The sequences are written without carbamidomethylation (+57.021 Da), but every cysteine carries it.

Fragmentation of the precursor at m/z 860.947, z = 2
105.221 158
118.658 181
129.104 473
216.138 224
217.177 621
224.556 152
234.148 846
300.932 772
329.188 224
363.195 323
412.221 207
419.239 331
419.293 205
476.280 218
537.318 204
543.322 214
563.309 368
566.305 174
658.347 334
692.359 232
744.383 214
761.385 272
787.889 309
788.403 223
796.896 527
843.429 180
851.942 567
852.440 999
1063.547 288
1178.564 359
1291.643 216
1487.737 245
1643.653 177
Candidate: KAETLDNKEESLESK - 0.99
Calculated monoisotopic mass: 1719.8527 Da
Bonds covered: 12 of 14
Source protein: Ribonuclease Y (rny, A0A1D2LR56)
Location: 101-115
Taxon: Brochothrix thermosphacta
Neutral mass: 1719.879 Da
Stretches of unproven order: N7-E9
Identified fragments: 129.104 [y_1-18] | 216.138 [y_2-18] | 234.148 [y_2] | 329.188 [b_3] | 363.195 [y_3] | 412.221 [b_4-18] | 476.280 [y_4] | 543.322 [b_5] | 563.309 [y_5] | 658.347 [b_6] | 692.359 [y_6] | 744.383 [b_13^2] | 761.385 [y_13^2] | 787.889 [b_14^2] | 796.896 [y_14^2] | 851.942 [precursor-18^2] | 852.440 [precursor-17^2] | 1063.547 [y_9] | 1178.564 [y_10] | 1291.643 [y_11] | 1487.737 [b_13]

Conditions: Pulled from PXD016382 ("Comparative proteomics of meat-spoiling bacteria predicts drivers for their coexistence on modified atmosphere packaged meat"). Conditions of this sample: material: bacterial cells; medium: meat simulation medium; time: exponential growth phase. Proteins were cut into peptides with trypsin. The peptide ions were fragmented by HCD; the mass spectrometer was Q Exactive HF-X.